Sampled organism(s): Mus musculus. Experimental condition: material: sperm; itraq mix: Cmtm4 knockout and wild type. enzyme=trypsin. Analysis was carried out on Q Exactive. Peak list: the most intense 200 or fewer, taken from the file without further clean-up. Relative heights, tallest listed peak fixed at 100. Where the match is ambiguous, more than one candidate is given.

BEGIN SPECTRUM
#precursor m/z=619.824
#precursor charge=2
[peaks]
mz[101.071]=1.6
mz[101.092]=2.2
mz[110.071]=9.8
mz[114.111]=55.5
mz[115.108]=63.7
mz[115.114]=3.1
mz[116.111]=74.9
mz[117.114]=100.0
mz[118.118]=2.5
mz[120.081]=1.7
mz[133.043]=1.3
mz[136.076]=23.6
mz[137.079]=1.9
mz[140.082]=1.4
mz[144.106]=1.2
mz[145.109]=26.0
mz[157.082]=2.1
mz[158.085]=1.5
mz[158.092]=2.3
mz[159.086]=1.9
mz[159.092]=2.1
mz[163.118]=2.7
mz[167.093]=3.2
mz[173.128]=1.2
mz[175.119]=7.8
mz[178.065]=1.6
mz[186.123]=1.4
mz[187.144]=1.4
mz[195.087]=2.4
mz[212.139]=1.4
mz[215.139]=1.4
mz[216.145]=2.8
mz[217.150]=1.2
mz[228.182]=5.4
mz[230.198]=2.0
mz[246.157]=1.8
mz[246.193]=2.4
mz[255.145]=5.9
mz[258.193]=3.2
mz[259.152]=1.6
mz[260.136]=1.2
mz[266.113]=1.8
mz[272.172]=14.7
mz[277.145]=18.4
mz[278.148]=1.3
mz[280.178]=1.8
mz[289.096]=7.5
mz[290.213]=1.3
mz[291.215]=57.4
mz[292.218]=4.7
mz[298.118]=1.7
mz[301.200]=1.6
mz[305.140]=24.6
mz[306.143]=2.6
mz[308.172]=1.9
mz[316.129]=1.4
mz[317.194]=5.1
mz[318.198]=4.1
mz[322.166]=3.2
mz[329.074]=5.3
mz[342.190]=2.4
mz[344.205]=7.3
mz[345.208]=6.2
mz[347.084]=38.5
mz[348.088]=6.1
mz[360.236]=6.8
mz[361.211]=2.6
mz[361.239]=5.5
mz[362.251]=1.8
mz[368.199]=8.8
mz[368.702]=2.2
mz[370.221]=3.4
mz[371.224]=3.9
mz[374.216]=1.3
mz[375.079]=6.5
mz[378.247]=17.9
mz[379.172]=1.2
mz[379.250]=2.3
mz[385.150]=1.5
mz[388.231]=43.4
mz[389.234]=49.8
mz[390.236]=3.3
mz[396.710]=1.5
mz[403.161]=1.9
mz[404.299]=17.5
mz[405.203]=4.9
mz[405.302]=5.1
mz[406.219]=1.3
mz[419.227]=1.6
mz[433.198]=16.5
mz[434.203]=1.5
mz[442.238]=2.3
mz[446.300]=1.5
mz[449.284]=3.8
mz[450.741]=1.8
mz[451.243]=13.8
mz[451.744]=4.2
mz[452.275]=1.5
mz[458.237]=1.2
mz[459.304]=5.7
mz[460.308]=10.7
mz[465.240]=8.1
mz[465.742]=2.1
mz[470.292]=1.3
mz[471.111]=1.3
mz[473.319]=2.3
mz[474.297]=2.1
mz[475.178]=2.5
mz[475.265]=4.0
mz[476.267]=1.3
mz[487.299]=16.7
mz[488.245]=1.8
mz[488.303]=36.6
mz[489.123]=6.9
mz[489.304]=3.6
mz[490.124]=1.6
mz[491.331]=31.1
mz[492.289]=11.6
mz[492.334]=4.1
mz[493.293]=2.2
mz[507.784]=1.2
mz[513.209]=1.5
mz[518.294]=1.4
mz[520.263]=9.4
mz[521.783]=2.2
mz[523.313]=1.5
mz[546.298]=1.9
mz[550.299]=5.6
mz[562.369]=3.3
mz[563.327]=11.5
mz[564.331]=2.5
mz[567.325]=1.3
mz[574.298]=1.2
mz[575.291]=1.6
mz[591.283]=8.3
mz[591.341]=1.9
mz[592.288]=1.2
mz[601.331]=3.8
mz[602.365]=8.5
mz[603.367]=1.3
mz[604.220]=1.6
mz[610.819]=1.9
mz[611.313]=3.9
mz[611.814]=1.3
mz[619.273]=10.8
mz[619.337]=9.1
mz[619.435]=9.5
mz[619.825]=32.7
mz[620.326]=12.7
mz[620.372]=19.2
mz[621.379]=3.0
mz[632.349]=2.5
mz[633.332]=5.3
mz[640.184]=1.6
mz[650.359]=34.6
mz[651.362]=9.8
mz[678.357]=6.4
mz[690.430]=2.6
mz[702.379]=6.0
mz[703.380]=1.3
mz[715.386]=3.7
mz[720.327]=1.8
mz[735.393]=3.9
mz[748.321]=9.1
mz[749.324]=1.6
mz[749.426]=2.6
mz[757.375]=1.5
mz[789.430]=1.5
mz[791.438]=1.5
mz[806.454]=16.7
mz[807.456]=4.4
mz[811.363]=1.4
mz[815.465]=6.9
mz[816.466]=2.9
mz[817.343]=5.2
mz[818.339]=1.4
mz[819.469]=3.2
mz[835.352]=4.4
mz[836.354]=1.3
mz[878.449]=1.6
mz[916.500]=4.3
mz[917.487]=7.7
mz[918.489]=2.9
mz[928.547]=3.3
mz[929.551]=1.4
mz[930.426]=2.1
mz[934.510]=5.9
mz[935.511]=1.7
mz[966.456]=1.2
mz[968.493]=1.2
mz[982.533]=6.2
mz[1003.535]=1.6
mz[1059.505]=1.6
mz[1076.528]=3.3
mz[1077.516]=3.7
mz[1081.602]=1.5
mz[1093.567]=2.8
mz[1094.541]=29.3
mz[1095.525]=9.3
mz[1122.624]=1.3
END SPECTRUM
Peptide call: (itraq4)-C(cam)QWESLK(itraq4)
P(correct): 0.95
Modifications: an iTRAQ 4-plex tag on the N-terminus, carbamidomethylation on C1 and an iTRAQ 4-plex tag on K7
Molecular formula: C49[13C]6H87N13[15N]2O15S
Calculated mass: 1237.6369 Da
Share of listed intensity explained: 46%
Backbone bonds with an ion: 5 of 6
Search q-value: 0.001
Neutral mass: 1237.633 Da
Annotated peaks:
immonium Q	101.071
tag reporter	114.111
tag reporter	115.108
tag reporter	115.114
tag reporter	116.111
tag reporter	117.114
tag reporter iso1	118.118
immonium C(cam)	133.043
cleaved tag	145.109
immonium W	159.092
a_1	277.145
a_1 iso1	278.148
y_1	291.215
y_1 iso1	292.218
b_1	305.140
b_1 iso1	306.143
internal WES-H2O	385.150
internal WES	403.161
y_2	404.299
a_2	405.203
y_2 iso1	405.302
b_2	433.198
b_2 iso1	434.203
y_3-H2O	473.319
y_3	491.331
y_3 iso1	492.334
a_3	591.283
a_3 iso1	592.288
y_4-H2O	602.365
y_4-H2O iso1	603.367
parent-H2O²⁺	610.819
parent-NH3²⁺	611.313
parent-NH3²⁺ iso1	611.814
parent²⁺	619.825
parent²⁺ iso1	620.326
a_4	720.327
b_4	748.321
b_4 iso1	749.324
y_5-NH3	789.430
y_5	806.454
y_5 iso1	807.456
b_5-H2O	817.343
b_5-H2O iso1	818.339
b_5	835.352
b_5 iso1	836.354
y_6-H2O	916.500
y_6-NH3	917.487
y_6-NH3 iso1	918.489
b_6-H2O	930.426
y_6	934.510
y_6 iso1	935.511